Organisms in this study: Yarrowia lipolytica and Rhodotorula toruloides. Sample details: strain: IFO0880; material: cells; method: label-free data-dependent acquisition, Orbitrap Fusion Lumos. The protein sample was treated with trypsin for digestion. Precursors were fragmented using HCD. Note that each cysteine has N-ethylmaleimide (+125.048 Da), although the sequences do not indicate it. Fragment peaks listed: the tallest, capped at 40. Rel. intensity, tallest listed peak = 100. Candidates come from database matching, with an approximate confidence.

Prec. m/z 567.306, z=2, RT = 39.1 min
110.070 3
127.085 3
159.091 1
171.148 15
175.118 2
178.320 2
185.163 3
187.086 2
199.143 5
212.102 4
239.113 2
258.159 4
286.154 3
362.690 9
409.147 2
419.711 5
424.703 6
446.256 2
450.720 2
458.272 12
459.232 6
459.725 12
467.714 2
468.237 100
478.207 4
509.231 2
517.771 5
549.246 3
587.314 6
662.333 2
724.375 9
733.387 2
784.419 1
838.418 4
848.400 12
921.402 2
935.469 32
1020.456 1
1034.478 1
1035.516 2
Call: VVPNHEPSVR [0.99]
Formula: C49H80N16O15; Bonds covered: 7 of 9; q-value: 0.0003; Neutral mass: 1132.597 Da; Cleavage: one end was not made by the enzyme; Residues whose order the peaks leave open: P7-V9
Peak annotations: y8++ (468.237), y8+ (935.469), a2+ (171.148), y4+ (458.272), y8-NH3++ (459.725), y6++ (362.690), y6+ (724.375), y8-H2O++ (459.232), y5+ (587.314), y7++ (419.711), b2+ (199.143), y9++ (517.771), int PN (212.102), y7+ (838.418), int PNHE (478.207), immonium H (110.070), y1+ (175.118)